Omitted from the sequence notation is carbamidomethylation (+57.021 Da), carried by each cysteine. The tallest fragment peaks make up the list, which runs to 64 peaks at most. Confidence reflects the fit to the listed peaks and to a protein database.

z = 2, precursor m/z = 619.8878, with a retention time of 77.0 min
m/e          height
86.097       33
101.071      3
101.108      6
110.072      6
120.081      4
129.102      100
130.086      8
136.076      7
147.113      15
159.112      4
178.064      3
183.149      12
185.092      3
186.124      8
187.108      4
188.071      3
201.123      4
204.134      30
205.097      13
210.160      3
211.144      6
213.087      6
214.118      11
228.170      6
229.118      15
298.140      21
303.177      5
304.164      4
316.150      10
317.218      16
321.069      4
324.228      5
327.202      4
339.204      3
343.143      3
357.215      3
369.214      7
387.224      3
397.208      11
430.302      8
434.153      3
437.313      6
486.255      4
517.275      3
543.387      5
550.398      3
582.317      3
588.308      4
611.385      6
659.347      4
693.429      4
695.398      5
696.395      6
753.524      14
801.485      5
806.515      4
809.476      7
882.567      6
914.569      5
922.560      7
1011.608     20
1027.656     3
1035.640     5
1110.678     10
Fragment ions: {"immonium L/I": 86.097, "a1": 101.108, "y1-18": 129.102, "y1-17": 130.086, "y1": 147.113, "y2-18": 186.124, "y2-17": 187.108, "int(VE-28)": 201.123, "y2": 204.134, "b2-18": 210.160, "b2-17": 211.144, "b2": 228.170, "int(VE)": 229.118, "y3": 317.218, "int(PIL)": 324.228, "b3-18": 339.204, "b3": 357.215, "y4": 430.302, "int(PILL)": 437.313, "b4": 486.255, "y5": 543.387, "int(PILLL)": 550.398, "b6": 696.395, "y7": 753.524, "b7": 809.476, "y8": 882.567, "b8": 922.560, "y9": 1011.608, "b9": 1035.640, "y10": 1110.678}
Peptide call: KVEEPILLLGK
Posterior probability: 99%
Could also be: none
Formula: C58H103N13O16
Calculated monoisotopic mass: 1237.7646 Da
Precursor mass error: -2.8 ppm
Share of listed intensity explained: 65%
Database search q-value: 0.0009
Source protein: Small ribosomal subunit protein uS9 (NEMVEDRAFT_v1g245162, A7SGN4)
Protein's organism: Nematostella vectensis
Order not fixed by the main ion series: P5-I6

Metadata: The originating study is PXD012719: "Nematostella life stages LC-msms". Organism(s): Nematostella vectensis. Digestion enzyme: trypsin. Run on Q Exactive, fragmented with HCD.